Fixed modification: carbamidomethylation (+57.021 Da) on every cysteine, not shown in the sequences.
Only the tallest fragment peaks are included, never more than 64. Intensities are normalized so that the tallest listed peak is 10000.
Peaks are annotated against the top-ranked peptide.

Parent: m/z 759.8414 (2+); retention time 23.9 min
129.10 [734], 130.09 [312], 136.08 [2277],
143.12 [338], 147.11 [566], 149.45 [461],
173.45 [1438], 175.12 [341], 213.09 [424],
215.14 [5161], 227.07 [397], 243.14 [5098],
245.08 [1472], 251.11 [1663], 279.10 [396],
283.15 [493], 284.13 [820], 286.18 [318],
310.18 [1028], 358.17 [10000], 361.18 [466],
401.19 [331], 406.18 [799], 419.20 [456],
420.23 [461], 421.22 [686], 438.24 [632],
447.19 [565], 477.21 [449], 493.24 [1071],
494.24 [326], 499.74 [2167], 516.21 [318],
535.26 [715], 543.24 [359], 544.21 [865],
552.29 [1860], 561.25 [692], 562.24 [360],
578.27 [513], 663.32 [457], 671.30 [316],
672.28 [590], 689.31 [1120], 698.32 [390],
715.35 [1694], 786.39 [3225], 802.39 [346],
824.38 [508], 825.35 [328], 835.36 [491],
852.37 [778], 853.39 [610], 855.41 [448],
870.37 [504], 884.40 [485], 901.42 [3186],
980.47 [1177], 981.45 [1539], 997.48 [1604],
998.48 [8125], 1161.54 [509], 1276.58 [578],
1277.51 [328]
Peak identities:
* 147.11 = y1 +K
* 310.18 = y2 +Y
* 438.24 = y3 +Q
* 552.29 = y4 +N
* 715.35 = y5 +Y
* 786.39 = y6 +A
* 901.42 = y7 +N[Deamidated]
* 998.48 = y8 +P
* 499.74 = y8^2
* 1161.54 = y9 +Y
* 1276.58 = y10 +D
* 243.14 = b2 +IE
* 358.17 = b3 +D
* 129.10 = y1-H2O
* 130.09 = y1-NH3
* 420.23 = y3-H2O
* 421.22 = y3-NH3
* 535.26 = y4-NH3
* 698.32 = y5-NH3
* 884.40 = y7-NH3
* 981.45 = y8-NH3
* 215.14 = a2
* 213.09 = int(PN[Deamidated])
* 245.08 = int(ED)
* 251.11 = int(DY-CO)
* 279.10 = int(DY)
* 406.18 = int(YNQ)
* 447.19 = int(YPN[Deamidated]A)
* 477.21 = int(AYNQ)
* 136.08 = Imm-Y
Best candidate: IEDYPN[Deamidated]AYNQYK [0.99]
Elemental formula: C69H95N15O24 | Precursor error: +0.5 ppm | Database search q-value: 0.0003 | Taxon: Fusobacterium nucleatum | Measured neutral mass: 1517.668 Da | Residues the ladder does not order: I1-E2

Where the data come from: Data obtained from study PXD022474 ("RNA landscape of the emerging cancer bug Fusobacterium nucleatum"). Organism: Fusobacterium nucleatum subsp. nucleatum ATCC 23726. Sample conditions: strain: ATCC 23726. The protein sample was treated with trypsin for digestion. Measured on Orbitrap Fusion (HCD).